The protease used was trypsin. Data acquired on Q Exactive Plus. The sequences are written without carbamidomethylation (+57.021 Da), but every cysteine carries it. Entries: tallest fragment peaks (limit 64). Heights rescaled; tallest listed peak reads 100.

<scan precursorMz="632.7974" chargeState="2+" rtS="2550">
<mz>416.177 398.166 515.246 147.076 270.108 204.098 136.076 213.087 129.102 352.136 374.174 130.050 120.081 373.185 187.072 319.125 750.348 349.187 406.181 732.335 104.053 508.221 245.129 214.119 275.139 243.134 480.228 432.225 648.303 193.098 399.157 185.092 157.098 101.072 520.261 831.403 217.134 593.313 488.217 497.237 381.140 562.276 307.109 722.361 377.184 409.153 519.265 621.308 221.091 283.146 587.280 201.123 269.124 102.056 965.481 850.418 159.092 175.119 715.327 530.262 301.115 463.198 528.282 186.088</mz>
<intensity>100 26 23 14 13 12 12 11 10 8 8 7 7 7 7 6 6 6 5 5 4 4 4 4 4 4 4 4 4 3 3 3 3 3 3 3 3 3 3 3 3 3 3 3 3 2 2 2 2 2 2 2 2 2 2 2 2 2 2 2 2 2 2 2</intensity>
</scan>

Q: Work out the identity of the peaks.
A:
immonium Q 101.07
immonium E 102.06
immonium M 104.05
a2 129.10
y1-NH3 130.05
immonium Y 136.08
y1 147.08
b2 157.10
int PD-CO 185.09
y2-H2O 186.09
y2-NH3 187.07
int GY-CO 193.10
y2 204.10
int PD 213.09
b3 214.12
int GY 221.09
int LE 243.13
int PDG 270.11
y3-H2O 301.12
y3 319.13
a4 349.19
int MLE 374.17
b4 377.18
y4-H2O 398.17
y4 416.18
a5 480.23
y5-H2O 497.24
b5 508.22
y5 515.25
a6 593.31
b6 621.31
b7-H2O 732.34
b7 750.35
b8-H2O 831.40

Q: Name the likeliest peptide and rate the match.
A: GVGYMLEVPDGQ (99%)

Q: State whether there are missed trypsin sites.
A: It has none.

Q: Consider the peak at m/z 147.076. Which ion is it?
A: The signal at m/z 147.076 corresponds to y1, namely the last residue (Q), charge 1+.